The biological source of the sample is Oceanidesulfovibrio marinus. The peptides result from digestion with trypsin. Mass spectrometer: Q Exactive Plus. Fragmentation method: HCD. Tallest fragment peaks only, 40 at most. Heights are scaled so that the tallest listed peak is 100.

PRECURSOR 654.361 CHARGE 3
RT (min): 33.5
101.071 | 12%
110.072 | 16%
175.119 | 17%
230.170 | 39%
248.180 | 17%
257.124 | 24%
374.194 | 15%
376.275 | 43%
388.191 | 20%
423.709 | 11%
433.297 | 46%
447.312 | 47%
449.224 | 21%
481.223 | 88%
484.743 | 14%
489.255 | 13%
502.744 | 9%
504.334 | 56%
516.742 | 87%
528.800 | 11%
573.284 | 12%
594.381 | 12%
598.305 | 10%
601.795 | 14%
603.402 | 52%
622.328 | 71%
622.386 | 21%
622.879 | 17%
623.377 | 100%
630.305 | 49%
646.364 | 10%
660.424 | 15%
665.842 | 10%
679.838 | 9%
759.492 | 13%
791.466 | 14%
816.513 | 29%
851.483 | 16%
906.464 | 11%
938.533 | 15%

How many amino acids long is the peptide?
Number of residues: 16.

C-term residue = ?
K, lysine.

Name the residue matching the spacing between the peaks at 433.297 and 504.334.
Observed 71.037, residue mass 71.037, matched to alanine (A).

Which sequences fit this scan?
[+229.1629]-FM[+15.9949]GGHADALGGVVAGK[+229.1629] [high, 98%]

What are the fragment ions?
110.07 = immonium H | 230.17 = tag ion | 376.28 = y1 | 388.19 = b5++ | 423.71 = b6++ | 433.30 = y2 | 481.22 = b7++ | 504.33 = y3 | 516.74 = b8++ | 573.28 = b9++ | 601.80 = b10++ | 603.40 = y4 | 630.31 = b11++ | 679.84 = b12++ | 759.49 = y6 | 816.51 = y7

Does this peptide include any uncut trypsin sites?
Count: 0.